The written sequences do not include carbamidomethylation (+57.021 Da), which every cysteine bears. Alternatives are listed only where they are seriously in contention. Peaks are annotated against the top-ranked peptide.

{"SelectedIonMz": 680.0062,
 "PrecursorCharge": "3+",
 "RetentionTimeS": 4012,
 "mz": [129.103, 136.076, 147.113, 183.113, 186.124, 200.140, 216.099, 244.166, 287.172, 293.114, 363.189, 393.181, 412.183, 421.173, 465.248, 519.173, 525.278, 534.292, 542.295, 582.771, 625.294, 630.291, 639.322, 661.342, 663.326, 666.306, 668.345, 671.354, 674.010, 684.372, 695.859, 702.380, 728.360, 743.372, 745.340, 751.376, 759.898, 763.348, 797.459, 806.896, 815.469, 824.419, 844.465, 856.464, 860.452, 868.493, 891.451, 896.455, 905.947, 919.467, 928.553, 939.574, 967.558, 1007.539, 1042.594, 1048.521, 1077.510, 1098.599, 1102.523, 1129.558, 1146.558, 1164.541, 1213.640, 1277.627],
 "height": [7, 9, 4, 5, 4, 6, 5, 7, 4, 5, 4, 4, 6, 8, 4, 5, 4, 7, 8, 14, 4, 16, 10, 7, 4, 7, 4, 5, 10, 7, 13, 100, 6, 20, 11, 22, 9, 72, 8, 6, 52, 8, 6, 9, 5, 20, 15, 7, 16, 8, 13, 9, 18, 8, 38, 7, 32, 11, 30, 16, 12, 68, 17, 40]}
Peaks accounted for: 147.11 (y1), 363.19 (y3), 666.31 (y6), 763.35 (y7), 891.45 (y8), 1077.51 (y10), 1164.54 (y11), 582.77 (y11++), 1277.63 (y12), 639.32 (y12++), 695.86 (y13++), 759.90 (y14++), 824.42 (y15++), 905.95 (y16++), 129.10 (y1-H2O), 745.34 (y7-H2O), 751.38 (y14-NH3++), 630.29 (b5-H2O), 743.37 (b6-H2O), 856.46 (b7-H2O), 1129.56 (b10-H2O), 200.14 (a2), 674.01 (precursor-H2O+++), 293.11 (internal-YE), 421.17 (internal-YEQ), 136.08 (Imm-Y)
Possible sequences:
#1 QVYEQLLSGEKPSSESEK | almost certain, 99%
PTMs: none | Theoretical neutral mass: 2036.9902 Da | Matched intensity: 49% | Backbone bonds with an ion: 12 of 17 | Neutral mass: 2036.997 Da | Order not shown by the fragments: Q1-V2, G9-E10, S13-E15, S16-E17
Further peaks fit a co-eluting peptide: SAGVNIIPASTGAAK, charge 2, m/z 678.88; its peaks: 216.10 (b3), 534.29 (y6), 542.30 (b6), 702.38 (y8), 815.47 (y9), 928.55 (y10), 1042.59 (y11)

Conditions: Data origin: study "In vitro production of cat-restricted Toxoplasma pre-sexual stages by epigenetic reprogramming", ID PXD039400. The study covers Homo sapiens and Toxoplasma gondii RH. The sample: strain: RH AP2XII-1 mAID / AP2XI-2 mAID; material: infected human foreskin fibroblast cells; genotype: AP2XII-1 and AP2XI-2 conditional double knockdown (auxin-inducible degron); treatment: indole-3-acetic acid (AP2 depletion); time: 48 h; medium: DMEM with 10% fetal bovine serum. Digestion enzyme: trypsin. Data acquired on Q Exactive HF.